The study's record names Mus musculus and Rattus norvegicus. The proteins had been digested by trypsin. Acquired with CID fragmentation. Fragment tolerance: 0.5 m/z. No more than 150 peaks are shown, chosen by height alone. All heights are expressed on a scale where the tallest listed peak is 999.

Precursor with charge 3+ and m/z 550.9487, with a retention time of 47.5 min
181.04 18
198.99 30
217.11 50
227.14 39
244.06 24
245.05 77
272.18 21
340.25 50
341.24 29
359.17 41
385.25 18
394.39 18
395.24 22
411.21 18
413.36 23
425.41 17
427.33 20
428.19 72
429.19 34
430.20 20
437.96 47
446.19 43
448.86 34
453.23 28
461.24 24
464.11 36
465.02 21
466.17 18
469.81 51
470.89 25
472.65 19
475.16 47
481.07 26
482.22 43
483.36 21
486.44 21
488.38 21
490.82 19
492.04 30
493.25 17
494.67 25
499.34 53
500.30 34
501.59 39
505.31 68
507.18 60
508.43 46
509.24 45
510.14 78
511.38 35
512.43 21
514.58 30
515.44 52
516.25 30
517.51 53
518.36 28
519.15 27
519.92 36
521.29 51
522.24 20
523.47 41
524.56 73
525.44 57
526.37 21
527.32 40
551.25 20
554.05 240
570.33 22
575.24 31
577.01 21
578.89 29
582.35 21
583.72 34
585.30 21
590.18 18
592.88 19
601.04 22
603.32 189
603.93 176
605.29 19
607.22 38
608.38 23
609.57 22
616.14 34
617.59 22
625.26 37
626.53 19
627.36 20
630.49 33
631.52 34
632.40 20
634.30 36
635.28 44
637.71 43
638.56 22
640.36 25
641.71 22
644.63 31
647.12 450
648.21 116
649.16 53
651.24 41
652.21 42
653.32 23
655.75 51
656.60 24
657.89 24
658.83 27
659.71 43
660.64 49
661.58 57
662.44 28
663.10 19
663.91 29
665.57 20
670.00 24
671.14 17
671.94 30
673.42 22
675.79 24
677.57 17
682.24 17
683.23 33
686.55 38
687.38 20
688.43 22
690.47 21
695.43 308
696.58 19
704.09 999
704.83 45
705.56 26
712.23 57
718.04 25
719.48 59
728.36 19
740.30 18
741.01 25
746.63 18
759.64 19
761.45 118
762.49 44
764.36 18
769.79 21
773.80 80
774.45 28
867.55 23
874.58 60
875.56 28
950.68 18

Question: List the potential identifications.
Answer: DENSVPAAYYLRPR
Estimated probability: 0.99
Alternative assignments: none in contention

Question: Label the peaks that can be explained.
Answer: 272.18 y2, 554.05 y9(2+), 647.12 y11(2+), 704.09 y12(2+), 245.05 b2, 603.32 y10(2+) or b11-18(2+)

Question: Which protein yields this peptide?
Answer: NACHT and WD repeat domain-containing protein 2 (Nwd2, Q6P5U7, Mus musculus), residues 164 to 177; it is shared, with other genes numbering 1.

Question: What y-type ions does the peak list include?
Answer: y2, y9, y11 and y12.